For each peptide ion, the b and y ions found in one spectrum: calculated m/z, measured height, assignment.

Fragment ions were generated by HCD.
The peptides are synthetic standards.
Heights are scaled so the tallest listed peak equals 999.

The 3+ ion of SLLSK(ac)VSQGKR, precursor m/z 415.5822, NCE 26
522.812;999 y9^2
466.270;729 y8^2
575.326;310 y5
674.394;270 y6
201.123;260 b2
422.754;190 y7^2
844.500;60 y7
175.119;50 y1
360.235;50 y3
931.532;50 y8
488.294;40 y4
337.701;30 y6^2
579.354;30 y10^2
288.167;20 y5^2
314.207;20 b3

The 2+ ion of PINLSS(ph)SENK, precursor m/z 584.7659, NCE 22
958.388;999 y8
211.144;599 b2
325.187;340 b3
731.261;240 y6
438.271;180 b4
844.345;180 y7
147.113;150 y1
261.156;150 y2
1071.472;140 y9
477.230;110 y4
908.376;100 b8
644.229;90 y5

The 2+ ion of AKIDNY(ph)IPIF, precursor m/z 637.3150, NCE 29
898.407;999 b7
785.323;350 b6
376.223;210 y3
166.086;160 y1
1108.544;120 b9
393.165;60 b6^2
498.234;50 b8^2
449.707;40 b7^2
279.170;20 y2
542.293;10 b5
995.460;10 b8

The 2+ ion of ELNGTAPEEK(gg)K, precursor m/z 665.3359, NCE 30
744.389;999 y5
815.426;400 y6
973.495;230 y8
1087.538;200 y9
389.251;120 y2
916.473;110 y7
647.336;100 y4
243.134;90 b2
518.293;60 y3
544.273;60 y9^2
372.698;50 y5^2
147.113;40 y1
357.177;30 b3
487.251;30 y8^2
408.217;20 y6^2
586.283;20 b6
941.421;20 b9
414.198;10 b4
515.246;10 b5

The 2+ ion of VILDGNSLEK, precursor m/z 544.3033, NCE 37
875.447;999 y8
762.363;679 y7
213.160;599 b2
647.336;599 y6
476.271;250 y4
276.155;210 y2
389.239;210 y3
147.113;110 y1
988.531;80 y9
590.314;50 y5

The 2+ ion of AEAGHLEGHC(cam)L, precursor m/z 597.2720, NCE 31
292.133;999 y2
728.340;669 y6
201.087;599 b2
497.232;589 y9^2
902.411;519 b9
433.203;490 y7^2
615.255;480 y5
466.204;430 b5
993.457;420 y9
531.725;370 b10^2
765.353;370 b8
579.289;340 b6
451.709;330 b9^2
486.213;280 y4
922.420;280 y8
461.714;260 y8^2
708.331;250 b7
429.191;240 y3
865.398;240 y7
272.124;180 b3
561.753;140 y10^2

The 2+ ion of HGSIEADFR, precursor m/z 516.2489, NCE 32
322.187;999 y2
894.432;410 y8
195.088;390 b2
710.310;260 b7
837.410;190 y7
282.120;90 b3
175.119;60 y1
508.251;60 y4
637.294;60 y5
750.378;60 y6
395.204;50 b4
524.246;50 b5
595.283;20 b6
437.214;10 y3

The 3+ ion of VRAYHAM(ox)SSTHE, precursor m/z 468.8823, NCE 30
314.172;999 b5^2
349.690;450 b6^2
627.336;390 b5
560.231;360 y5
285.119;330 y2
490.277;330 b4
423.208;320 b7^2
148.060;210 y1
466.724;170 b8^2
560.764;150 b10^2
707.266;120 y6
510.240;110 b9^2
778.304;100 y7
389.655;90 y7^2
473.199;90 y4
698.373;70 b6
354.137;60 y6^2
386.167;50 y3
575.235;40 y10^2
629.293;40 b11^2
256.177;20 b2
327.214;20 b3

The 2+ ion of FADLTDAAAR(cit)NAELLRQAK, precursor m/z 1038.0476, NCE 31
1042.600;999 y9
334.140;949 b3
1270.723;400 y11
502.310;380 y4
1341.760;310 y12
728.478;280 y6
928.557;270 y8
734.336;260 b7
805.373;250 b8
1199.686;250 y10
615.394;240 y5
706.902;230 y13^2
663.298;220 b6
857.520;210 y7
876.410;200 b9
871.481;190 y16^2
1412.797;190 y13
548.271;150 b5
219.113;140 b2
1527.824;140 y14
447.224;130 b4
814.939;110 y15^2
928.995;110 y17^2
1628.871;110 y15
218.150;90 y2
346.208;70 y3
964.513;60 y18^2
964.995;40 b18^2
147.113;30 y1
671.383;20 y12^2
764.416;20 y14^2

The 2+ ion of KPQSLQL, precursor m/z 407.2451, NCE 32
554.330;999 b5
132.102;659 y1
441.246;579 b4
226.155;330 b2
682.388;280 b6
354.214;190 b3
260.160;50 y2
221.126;20 b4^2

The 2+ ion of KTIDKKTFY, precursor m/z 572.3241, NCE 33
1015.546;999 y8
481.787;970 b8^2
586.356;856 b5
914.498;770 y7
182.081;685 y1
329.150;628 y2
801.414;628 y6
686.387;571 y5
458.261;457 b4
558.292;457 y4
230.150;371 b2
508.277;371 y8^2
714.451;342 b6
815.499;314 b7
962.567;171 b8
343.234;114 b3
408.253;86 b7^2
457.753;86 y7^2
357.729;57 b6^2

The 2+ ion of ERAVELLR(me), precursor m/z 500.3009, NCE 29
435.780;999 y7^2
189.135;370 y1
714.451;320 y6
811.467;280 b7
544.345;170 y4
698.383;160 b6
415.303;120 y3
585.299;110 b5
643.414;110 y5
286.151;80 b2
302.219;60 y2
357.188;10 b3
456.257;10 b4

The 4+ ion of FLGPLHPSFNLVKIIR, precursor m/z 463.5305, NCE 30
593.869;999 y10^2
530.987;919 y14^3
529.382;500 y4
628.450;280 y5
441.935;260 y11^3
261.160;180 b2
568.682;160 y15^3
401.287;150 y3
662.398;140 y11^2
545.343;130 y9^2
511.980;120 y13^3
1186.731;100 y10
175.119;80 y1
501.827;80 y8^2
1089.678;80 y9
265.195;70 y4^2
288.203;70 y2
741.535;70 y6
855.577;70 y7
1002.646;30 y8
318.181;20 b3
396.248;20 y10^3